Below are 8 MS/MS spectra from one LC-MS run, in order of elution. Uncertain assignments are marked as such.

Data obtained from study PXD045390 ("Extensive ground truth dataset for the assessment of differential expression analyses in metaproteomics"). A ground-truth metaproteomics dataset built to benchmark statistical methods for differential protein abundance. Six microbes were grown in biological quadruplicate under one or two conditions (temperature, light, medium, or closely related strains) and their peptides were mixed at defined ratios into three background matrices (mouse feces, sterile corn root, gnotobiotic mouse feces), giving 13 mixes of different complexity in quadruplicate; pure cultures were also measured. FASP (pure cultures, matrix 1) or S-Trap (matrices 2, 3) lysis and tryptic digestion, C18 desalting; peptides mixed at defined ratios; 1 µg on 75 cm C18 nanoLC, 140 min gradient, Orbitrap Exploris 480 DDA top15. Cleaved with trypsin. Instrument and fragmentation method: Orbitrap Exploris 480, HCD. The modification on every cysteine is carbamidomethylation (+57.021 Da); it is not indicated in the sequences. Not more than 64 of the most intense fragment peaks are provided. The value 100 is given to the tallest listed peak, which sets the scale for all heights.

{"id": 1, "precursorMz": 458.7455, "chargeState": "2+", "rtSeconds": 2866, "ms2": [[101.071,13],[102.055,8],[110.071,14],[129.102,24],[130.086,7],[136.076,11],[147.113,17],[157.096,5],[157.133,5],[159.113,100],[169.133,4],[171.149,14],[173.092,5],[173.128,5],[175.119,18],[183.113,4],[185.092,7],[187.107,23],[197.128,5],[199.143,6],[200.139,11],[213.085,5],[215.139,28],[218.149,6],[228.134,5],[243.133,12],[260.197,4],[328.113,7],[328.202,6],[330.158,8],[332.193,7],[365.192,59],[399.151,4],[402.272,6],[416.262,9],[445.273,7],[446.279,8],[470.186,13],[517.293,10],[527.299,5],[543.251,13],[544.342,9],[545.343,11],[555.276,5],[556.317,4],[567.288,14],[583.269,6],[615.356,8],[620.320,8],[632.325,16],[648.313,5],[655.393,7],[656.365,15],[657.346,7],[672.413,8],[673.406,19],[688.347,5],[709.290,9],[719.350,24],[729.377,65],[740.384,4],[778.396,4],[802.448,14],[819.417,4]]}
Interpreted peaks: 147.113 (y1); 260.197 (y2); 402.272 (y4); 517.293 (y5); 632.325 (y6); 729.377 (y7); 365.192 (y7++); 187.107 (b2); 129.102 (y1-H2O); 130.086 (y1-NH3); 159.113 (a2); 328.113 (PDD internal); 399.151 (PDDA internal); 470.186 (PDDAA internal); 583.269 (PDDAAL internal)
Assignment: SVPDDAALK at M+1 (prob. 99%)
Molecular formula: C39H66N10O15
Share of listed intensity explained: 45%
Cleavages seen: 6 of 8
Order not shown by the fragments: S1-V2

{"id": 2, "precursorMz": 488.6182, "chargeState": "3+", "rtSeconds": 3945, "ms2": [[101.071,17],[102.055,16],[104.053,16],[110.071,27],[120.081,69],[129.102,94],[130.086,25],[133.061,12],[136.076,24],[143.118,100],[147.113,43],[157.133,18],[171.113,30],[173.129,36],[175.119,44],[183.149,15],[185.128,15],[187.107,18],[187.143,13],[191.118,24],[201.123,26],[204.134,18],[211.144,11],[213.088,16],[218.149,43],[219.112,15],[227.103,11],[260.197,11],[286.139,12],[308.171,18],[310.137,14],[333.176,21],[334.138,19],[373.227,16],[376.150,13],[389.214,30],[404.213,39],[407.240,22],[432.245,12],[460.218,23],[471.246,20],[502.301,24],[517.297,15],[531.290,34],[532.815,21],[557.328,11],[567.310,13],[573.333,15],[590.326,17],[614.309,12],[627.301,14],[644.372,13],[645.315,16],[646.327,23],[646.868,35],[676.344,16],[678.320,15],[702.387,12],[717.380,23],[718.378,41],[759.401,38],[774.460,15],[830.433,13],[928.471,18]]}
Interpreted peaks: 147.113 (y1); 260.197 (y2); 532.815 (y9++); 590.326 (y10++); 646.868 (y11++); 171.113 (b2); 129.102 (y1-H2O); 130.086 (y1-NH3); 143.118 (a2); 102.055 (imm(E)); 110.071 (imm(H))
Assignment: GILDHATIREPLK at M+1 (prob. 85%)
Molecular formula: C65H111N19O19
Share of listed intensity explained: 28%
Cleavages seen: 5 of 12
Order not shown by the fragments: G1-I2, H5-P11

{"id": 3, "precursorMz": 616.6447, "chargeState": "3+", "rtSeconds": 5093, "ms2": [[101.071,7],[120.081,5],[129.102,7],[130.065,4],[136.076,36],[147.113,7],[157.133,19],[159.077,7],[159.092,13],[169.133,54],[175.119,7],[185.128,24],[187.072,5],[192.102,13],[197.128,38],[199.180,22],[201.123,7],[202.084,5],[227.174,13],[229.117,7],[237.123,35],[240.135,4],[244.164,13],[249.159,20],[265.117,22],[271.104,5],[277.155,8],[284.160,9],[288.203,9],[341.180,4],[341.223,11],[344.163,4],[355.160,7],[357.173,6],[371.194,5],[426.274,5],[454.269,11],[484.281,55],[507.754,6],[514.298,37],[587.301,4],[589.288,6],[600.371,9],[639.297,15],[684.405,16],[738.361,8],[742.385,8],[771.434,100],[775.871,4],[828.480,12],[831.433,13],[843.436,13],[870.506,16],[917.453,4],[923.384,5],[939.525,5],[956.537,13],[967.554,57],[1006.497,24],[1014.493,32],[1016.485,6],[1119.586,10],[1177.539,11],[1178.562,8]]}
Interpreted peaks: 175.119 (y1); 587.301 (y5); 917.453 (y8); 1014.493 (y9); 507.754 (y9++); 1177.539 (y10); 589.288 (y10++); 185.128 (b2); 157.133 (a2); 101.071 (imm(Q)); 120.081 (imm(F)); 136.076 (imm(Y))
Assignment: IAIDGTVYPMAQHGFAR at M+1 (prob. 50%)

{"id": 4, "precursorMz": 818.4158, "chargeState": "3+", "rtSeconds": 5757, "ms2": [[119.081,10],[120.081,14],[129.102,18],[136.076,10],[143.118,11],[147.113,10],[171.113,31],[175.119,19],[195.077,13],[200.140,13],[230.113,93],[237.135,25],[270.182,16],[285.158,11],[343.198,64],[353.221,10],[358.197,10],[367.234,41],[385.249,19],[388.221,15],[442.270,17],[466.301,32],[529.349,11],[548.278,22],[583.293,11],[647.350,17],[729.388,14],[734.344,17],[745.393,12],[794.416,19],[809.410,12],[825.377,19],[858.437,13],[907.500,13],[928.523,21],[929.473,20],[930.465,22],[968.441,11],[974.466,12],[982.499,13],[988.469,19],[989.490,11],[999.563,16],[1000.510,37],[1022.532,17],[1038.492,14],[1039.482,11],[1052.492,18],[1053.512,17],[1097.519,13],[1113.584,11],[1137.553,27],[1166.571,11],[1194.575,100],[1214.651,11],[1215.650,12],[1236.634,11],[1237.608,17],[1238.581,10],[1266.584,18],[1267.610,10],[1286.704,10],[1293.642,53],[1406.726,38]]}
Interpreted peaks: 147.113 (y1); 729.388 (y7); 858.437 (y8); 929.473 (y9); 1000.510 (y10); 1113.584 (y11); 1214.651 (y12); 237.135 (b2); 1166.571 (b11); 1237.608 (b12); 129.102 (y1-H2O); 982.499 (y10-H2O); 734.344 (b7-H2O); 1215.650 (y12 M+1)
Assignment: VHATDIDTEALATLAAETGVSTHK at M+2 (prob. 90%)
Molecular formula: C104H171N29O39
Share of listed intensity explained: 18%
Cleavages seen: 9 of 23
Order not shown by the fragments: V1-H2, A3-L11, T18-H23

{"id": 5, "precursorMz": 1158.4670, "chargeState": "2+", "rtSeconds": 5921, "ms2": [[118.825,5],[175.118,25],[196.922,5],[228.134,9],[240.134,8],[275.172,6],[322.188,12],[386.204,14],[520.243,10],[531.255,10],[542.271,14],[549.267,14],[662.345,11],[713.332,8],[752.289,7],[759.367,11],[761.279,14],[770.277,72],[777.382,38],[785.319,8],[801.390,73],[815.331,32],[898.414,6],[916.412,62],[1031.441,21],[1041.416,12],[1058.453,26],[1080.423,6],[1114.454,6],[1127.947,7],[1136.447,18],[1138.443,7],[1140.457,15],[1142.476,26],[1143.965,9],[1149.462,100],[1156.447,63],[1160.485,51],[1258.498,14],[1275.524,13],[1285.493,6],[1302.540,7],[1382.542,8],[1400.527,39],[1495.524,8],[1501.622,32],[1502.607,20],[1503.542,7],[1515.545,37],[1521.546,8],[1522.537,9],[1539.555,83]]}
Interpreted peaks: 175.118 (y1); 322.188 (y2); 542.271 (y4); 801.390 (y7); 916.412 (y8); 1031.441 (y9); 1160.485 (y10); 1275.524 (y11); 1539.555 (y13); 770.277 (y13++); 386.204 (b4); 549.267 (b5); 662.345 (b6); 777.382 (b7); 1041.416 (b9); 1156.447 (b10); 1285.493 (b11); 1400.527 (b12); 1515.545 (b13); 898.414 (y8-H2O); 1142.476 (y10-H2O); 1258.498 (y11-NH3); 1521.546 (y13-H2O); 1522.537 (y13-NH3); 761.279 (y13-H2O++); 240.134 (b3-H2O); 531.255 (b5-H2O); 759.367 (b7-H2O); 1138.443 (b10-H2O); 1149.462 (precursor-H2O++); 228.134 (VQ internal); 520.243 (QYLD internal)
Assignment: ASVQYLDPEDEDDSTAGYFR plus a calcium ion in place of two protons (+37.947 Da), site not determined (prob. 90%)

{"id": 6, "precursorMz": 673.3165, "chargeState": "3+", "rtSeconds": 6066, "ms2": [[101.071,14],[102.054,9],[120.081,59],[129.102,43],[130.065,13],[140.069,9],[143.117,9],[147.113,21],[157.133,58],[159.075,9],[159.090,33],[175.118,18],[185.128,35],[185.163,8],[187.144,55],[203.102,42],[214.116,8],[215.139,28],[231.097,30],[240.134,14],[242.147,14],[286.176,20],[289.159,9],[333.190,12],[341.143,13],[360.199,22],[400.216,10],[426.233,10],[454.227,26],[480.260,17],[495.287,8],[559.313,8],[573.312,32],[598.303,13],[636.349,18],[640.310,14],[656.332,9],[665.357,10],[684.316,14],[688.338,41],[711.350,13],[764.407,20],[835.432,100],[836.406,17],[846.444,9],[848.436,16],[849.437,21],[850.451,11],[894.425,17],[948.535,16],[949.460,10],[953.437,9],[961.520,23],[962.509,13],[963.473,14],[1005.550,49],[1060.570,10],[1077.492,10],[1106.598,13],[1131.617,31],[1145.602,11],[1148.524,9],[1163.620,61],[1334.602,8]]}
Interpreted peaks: 175.118 (y1); 289.159 (y2); 360.199 (y3); 573.312 (y5); 688.338 (y6); 963.473 (y8); 1077.492 (y9); 1148.524 (y10); 1334.602 (y11); 894.425 (y16++); 231.097 (b2); 684.316 (b7); 203.102 (a2); 242.147 (GAI internal); 341.143 (PN[Deamidated]GA internal); 454.227 (PN[Deamidated]GAI internal); 640.310 (PN[Deamidated]GAIW internal); 101.071 (imm(Q)); 102.054 (imm(E)); 120.081 (imm(F)); 159.090 (imm(W))
Assignment: TEPN[Deamidated]GAIWANQFDNVANR (prob. 90%)
Molecular formula: C87H128N26O30
Share of listed intensity explained: 33%
Cleavages seen: 10 of 17
Order not shown by the fragments: T1-E2, P3-I7, Q11-F12, N14-V15

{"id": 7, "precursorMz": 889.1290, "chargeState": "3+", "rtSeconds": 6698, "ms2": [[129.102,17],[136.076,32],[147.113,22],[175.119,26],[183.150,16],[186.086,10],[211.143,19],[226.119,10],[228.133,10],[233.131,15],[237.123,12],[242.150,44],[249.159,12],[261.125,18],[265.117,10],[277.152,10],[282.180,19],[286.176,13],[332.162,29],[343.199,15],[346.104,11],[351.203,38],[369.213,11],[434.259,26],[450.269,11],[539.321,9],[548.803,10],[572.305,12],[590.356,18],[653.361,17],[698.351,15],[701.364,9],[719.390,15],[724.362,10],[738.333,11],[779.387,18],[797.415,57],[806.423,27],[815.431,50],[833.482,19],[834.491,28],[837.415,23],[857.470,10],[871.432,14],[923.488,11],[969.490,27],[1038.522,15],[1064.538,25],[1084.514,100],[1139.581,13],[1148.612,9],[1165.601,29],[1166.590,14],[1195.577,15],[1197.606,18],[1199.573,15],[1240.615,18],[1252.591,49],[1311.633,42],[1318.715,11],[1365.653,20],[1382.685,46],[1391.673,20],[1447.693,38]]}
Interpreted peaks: 147.113 (y1); 434.259 (y4); 590.356 (y6); 719.390 (y7); 806.423 (y8); 969.490 (y9); 1084.514 (y10); 1197.606 (y11); 1311.633 (y12); 1382.685 (y13); 242.150 (b2); 343.199 (b3); 815.431 (b9); 129.102 (y1-H2O); 1365.653 (y13-NH3); 698.351 (b8-H2O); 797.415 (b9-H2O); 1165.601 (b13-H2O); 1166.590 (b13-NH3); 183.150 (PL-CO internal); 186.086 (AN internal); 211.143 (PL internal); 228.133 (NI internal); 282.180 (PLA internal); 369.213 (PLAS internal); 539.321 (PLASVA internal); 136.076 (imm(Y))
Assignment: IQTASGGTVPLASVANIDYSEGVSSIK at M+1 (prob. 99%)
Molecular formula: C115H190N30O42
Share of listed intensity explained: 53%
Cleavages seen: 13 of 26
Order not shown by the fragments: I1-Q2, A4-V9, P10-V14, G22-V23, S24-I26

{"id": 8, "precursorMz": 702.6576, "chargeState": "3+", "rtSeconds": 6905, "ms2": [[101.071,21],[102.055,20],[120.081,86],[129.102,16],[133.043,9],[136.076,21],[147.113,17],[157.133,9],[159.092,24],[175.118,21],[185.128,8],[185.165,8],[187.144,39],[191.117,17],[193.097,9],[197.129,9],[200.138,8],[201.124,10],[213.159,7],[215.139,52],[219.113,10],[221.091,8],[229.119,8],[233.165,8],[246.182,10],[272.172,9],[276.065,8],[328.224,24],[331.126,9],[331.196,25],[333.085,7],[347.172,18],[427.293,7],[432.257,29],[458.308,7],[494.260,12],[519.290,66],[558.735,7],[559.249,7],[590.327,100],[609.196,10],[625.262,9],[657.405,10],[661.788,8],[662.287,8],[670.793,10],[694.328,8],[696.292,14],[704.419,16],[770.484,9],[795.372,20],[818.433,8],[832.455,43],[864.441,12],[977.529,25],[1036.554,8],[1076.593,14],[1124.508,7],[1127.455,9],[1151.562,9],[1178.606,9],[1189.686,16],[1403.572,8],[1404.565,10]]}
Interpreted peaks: 175.118 (y1); 432.257 (y4); 519.290 (y5); 590.327 (y6); 832.455 (y8); 1036.554 (y10); 1151.562 (y11); 219.113 (b2); 347.172 (b3); 625.262 (b5); 696.292 (b6); 795.372 (b7); 1127.455 (b10); 1403.572 (b12); 191.117 (a2); 157.133 (IA-CO internal); 185.128 (IA internal); 201.124 (SI internal); 276.065 (CN[Deamidated] internal); 333.085 (CN[Deamidated]G internal); 101.071 (imm(Q)); 102.055 (imm(E)); 120.081 (imm(F)); 133.043 (imm(C(cam))); 136.076 (imm(Y)); 1404.565 (b12 M+1)
Assignment: AFQYDAVCN[Deamidated]GFEIASGSIR (prob. 98%)
Molecular formula: C92H136N24O31S
Share of listed intensity explained: 54%
Cleavages seen: 14 of 18
Order not shown by the fragments: A1-F2, Y4-D5, G16-I18